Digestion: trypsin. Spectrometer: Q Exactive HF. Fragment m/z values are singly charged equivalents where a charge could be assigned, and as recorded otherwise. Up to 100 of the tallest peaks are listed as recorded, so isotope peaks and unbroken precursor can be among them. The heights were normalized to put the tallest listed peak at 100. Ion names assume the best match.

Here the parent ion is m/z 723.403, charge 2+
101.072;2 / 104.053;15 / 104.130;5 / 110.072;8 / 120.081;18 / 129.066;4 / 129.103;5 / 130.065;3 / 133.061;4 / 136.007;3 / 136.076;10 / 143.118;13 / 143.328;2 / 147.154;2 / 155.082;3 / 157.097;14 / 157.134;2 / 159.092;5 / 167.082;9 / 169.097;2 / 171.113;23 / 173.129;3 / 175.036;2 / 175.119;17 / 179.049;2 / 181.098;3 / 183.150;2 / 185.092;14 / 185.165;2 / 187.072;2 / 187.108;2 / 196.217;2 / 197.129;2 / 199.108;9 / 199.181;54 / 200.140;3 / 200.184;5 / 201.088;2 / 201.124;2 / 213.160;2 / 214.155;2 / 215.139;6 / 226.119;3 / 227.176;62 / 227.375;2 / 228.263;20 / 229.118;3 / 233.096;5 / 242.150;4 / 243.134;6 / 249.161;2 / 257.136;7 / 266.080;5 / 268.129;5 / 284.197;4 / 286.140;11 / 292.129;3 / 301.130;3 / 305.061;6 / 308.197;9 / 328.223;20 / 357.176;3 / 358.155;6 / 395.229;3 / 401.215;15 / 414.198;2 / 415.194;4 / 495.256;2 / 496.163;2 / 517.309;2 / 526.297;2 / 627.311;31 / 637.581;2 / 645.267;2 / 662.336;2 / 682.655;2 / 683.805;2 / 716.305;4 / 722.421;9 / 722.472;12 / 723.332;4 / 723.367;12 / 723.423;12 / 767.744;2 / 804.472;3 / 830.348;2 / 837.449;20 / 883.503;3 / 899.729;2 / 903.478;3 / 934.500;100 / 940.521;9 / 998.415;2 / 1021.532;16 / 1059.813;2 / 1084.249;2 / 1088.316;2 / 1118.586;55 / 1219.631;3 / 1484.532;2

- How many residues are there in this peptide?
  Residues: 13.

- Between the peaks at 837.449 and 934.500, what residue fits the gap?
  The gap equals 97.051 and corresponds to proline (P), which has a residue mass of 97.053.

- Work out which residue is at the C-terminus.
  R, that is, arginine.

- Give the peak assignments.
  157.097: PS-CO internal; 167.082: PS-H2O internal; 171.113: TP-CO internal; 175.119: y1; 181.098: TP-H2O internal; 185.092: PS internal; 197.129: LT-H2O internal; 199.108: TP internal; 199.181: a2; 200.184: a2 isotope; 215.139: LT internal; 227.176: b2; 268.129: TPS-H2O internal; 286.140: TPS internal; 308.197: PPL internal; 328.223: b3; 395.229: SPPL internal; 401.215: y3; 627.311: y5; 837.449: y7; 934.500: y8; 1021.532: y9; 1118.586: y10; 1219.631: y11

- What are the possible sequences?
  LLTPSPPLPEPER, 0.99

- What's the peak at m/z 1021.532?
  For m/z 1021.532, the assignment is y9: the last 9 residues (SPPLPEPER), charge 1+.

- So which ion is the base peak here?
  mz=934.500; ion=y8; description=the last 8 residues (PPLPEPER), charge 1+

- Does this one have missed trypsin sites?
  No missed cleavages.